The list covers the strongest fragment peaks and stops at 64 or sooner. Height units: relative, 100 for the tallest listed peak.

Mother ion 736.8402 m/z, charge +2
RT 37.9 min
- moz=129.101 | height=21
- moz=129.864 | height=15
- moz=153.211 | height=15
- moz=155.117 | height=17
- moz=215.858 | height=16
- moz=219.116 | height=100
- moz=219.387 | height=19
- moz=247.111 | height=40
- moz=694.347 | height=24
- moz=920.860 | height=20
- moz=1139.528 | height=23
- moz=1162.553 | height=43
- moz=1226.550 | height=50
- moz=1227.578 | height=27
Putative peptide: M(ox)VSSGTEATM(ox)SALR (0.60)
Observed mass: 1471.666 Da
Interpreted peaks: a2 = 219.12, b2 = 247.11, y6 = 694.35, y11 = 1139.53, y12 = 1226.55

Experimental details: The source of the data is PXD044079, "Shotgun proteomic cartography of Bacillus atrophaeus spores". The sample was obtained from Bacillus atrophaeus ATCC 9372. Conditions of this sample: strain: ATCC 9372; material: spores; extract: SDS-PAGE single band, trypsin digest. Proteolytic enzyme: trypsin. The data come from Q Exactive HF.